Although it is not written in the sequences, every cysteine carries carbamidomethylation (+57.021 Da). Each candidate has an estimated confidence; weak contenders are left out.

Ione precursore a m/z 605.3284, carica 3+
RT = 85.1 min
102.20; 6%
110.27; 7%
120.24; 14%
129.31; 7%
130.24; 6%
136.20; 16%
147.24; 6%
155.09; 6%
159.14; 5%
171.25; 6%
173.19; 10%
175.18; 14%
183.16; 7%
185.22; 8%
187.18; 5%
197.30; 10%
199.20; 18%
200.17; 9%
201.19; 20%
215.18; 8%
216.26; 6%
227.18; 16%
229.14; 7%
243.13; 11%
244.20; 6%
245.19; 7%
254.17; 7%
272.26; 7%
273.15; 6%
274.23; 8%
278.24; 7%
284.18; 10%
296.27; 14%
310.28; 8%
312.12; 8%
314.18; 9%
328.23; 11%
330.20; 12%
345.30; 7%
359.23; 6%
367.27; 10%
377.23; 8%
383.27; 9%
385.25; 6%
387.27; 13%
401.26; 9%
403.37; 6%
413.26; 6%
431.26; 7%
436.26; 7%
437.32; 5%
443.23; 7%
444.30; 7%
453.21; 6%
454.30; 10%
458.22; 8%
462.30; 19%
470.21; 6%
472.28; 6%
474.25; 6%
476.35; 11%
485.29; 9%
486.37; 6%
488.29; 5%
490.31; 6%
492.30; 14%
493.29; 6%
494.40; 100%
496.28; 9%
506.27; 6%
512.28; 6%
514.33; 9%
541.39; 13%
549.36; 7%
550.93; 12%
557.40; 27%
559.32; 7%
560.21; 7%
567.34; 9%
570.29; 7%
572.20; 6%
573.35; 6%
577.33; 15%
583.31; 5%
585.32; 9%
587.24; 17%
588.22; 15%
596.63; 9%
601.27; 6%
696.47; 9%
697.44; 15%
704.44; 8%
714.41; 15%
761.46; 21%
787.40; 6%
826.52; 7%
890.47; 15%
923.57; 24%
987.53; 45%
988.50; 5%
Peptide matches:
1. EALASLELPEGM(ox)GLIVR, probability 99%
Molecular formula: C79H136N20O26S; Calculated mass: 1812.9655 Da; Mass error: -1.2 ppm; Measured neutral mass: 1812.963 Da
Fragment ions: 173.19 a2, 175.18 y1, 201.19 b2, 274.23 y2, 296.27 b3-H2O, 314.18 b3, 367.27 b4-H2O, 385.25 b4, 387.27 y3, 472.28 b5, 494.40 y9²⁺, 550.93 y10²⁺, 557.40 y5, 567.34 b6-H2O, 585.32 b6, 696.47 b7-H2O, 704.44 y6, 714.41 b7, 761.46 y7, 890.47 y8, 987.53 y9, 988.50 y9 isotope

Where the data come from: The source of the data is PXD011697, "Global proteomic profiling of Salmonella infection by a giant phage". Proteins were digested with trypsin. MS used: Orbitrap Fusion Lumos. Fragment masses are of low resolution, good to about 0.5 m/z.